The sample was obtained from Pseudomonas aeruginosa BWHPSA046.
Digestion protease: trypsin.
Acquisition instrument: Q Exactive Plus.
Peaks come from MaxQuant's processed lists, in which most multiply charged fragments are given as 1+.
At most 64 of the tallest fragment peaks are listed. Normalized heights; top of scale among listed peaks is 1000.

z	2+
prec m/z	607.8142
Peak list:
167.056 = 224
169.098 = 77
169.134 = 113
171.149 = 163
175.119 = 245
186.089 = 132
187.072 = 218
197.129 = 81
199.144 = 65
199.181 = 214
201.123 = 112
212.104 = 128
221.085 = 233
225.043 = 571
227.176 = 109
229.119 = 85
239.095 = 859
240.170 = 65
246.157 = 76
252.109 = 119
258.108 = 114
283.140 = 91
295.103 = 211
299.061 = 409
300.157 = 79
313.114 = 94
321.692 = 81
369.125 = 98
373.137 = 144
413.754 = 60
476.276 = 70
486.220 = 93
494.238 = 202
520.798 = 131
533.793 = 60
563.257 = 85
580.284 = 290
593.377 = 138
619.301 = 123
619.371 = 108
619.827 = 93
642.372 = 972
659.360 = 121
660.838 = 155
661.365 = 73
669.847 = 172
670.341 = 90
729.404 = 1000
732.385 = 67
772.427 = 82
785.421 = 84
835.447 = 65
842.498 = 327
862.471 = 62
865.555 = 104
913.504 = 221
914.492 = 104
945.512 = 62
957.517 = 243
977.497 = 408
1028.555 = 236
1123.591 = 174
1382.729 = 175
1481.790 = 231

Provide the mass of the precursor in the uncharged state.
A neutral mass of 1213.614 Da follows from (m/z − 1.00728) × 2.

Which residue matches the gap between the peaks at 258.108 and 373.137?
A gap of 115.029 fits aspartate (D), residue mass 115.027.

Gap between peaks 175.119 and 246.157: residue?
Observed 71.038, residue mass 71.037, matched to alanine (A).

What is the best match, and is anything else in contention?
- ADADLSPWLAR - very strong, 99%

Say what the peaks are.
{"175.119": "y1", "187.072": "b2", "246.157": "y2", "258.108": "b3", "300.157": "internal ADL", "321.692": "y5^2", "373.137": "b4", "486.220": "b5", "642.372": "y5", "729.404": "y6", "842.498": "y7", "957.517": "y8", "1028.555": "y9"}